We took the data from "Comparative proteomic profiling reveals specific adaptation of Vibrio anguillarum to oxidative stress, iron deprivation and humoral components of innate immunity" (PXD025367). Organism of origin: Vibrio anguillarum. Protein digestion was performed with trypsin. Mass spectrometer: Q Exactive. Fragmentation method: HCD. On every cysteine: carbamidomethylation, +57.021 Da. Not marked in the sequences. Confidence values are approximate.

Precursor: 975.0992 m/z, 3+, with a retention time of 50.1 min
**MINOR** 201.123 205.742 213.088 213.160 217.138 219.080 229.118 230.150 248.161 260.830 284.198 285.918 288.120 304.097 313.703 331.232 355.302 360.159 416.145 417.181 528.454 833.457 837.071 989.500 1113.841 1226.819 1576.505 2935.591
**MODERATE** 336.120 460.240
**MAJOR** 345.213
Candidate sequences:
1) AGEGNYGYNAATGEYGDMIDMGILDPTK 0.60
Precursor neutral mass: 2922.276 Da
Annotation: 201.12 = internal-ID-CO, 213.09 = internal-DP, 229.12 = internal-ID, 230.15 = y2-H2O, 248.16 = y2, 284.20 = internal-GIL, 288.12 = internal-TGE, 304.10 = internal-GDM, 336.12 = internal-YGD, 345.21 = y3, 360.16 = internal-DMI, 417.18 = internal-GDMI, 460.24 = y4, 989.50 = y9